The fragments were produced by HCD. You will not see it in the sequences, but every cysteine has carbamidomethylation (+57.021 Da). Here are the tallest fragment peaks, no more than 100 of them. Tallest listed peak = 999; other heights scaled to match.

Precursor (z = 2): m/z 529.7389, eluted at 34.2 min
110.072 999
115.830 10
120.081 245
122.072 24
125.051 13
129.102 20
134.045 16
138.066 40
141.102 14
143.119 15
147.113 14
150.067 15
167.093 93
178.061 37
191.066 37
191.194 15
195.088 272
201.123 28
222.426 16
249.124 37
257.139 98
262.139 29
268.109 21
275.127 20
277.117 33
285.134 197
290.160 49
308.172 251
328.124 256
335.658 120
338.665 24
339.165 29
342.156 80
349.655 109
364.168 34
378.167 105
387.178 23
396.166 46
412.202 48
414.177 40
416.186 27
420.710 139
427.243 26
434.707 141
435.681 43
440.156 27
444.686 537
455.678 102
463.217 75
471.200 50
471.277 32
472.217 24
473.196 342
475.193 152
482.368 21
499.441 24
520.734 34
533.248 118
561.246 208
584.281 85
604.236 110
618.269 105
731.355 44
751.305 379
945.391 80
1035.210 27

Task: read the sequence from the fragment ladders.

Precursor record: m/z 529.7389 | charge 2+ | neutral mass 1057.463 Da.

y ladder, read from the C-terminal end, beginning with water plus a proton (19.018):
y1 134.045: +115.027 = D
y2 191.066: +57.021 = G
y3 328.124: +137.058 = H
y4 475.193: +147.069 = F
y5 604.236: +129.043 = E
y6 751.305: +147.069 = F
y8 945.391: +194.086 = a gap, perhaps G + H, or P + P
Difference between MH+ and the last y ion: 113.08 = L/I

Reading from the N-terminal end, the b series starts at a proton (1.007):
b ion 308.172: +307.165 = an unassigned stretch
b ion 584.281: +276.109 = a gap, perhaps E + F
b ion 731.355: +147.074 = F
From the final b ion to the whole peptide (MH+ minus water): 309.10 = an unassigned stretch

These steps get as far as L[gap 194.086]FEFHGD, leaving the gaps open. Leu and Ile weigh the same, so both are written L.

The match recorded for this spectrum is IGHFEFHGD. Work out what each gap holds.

194.086: GH, 194.080 by calculation
Calculated mass 1057.462 Da; observed 1057.463 Da.

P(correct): 99%
Assigned peaks: 134.05 -> y(1) | 191.07 -> y(2) | 328.12 -> y(3) | 475.19 -> y(4) | 604.24 -> y(5) | 751.31 -> y(6) | 444.69 -> y(7)^2 | 945.39 -> y(8) | 473.20 -> y(8)^2 | 308.17 -> b(3) | 584.28 -> b(5) | 731.36 -> b(6) | 434.71 -> b(7)^2 | 463.22 -> b(8)^2 | 435.68 -> y(7)-H2O^2 | 290.16 -> b(3)-H2O | 143.12 -> a(2) | 520.73 -> parent-H2O^2 | 167.09 -> internal-GH-CO | 195.09 -> internal-GH | 249.12 -> internal-FE-CO | 257.14 -> internal-HF-CO | 277.12 -> internal-FE | 285.13 -> internal-HF | 342.16 -> internal-GHF | 396.17 -> internal-HFE-H2O | 414.18 -> internal-HFE | 471.20 -> internal-GHFE | 561.25 -> internal-HFEF | 110.07 -> imm H | 120.08 -> imm F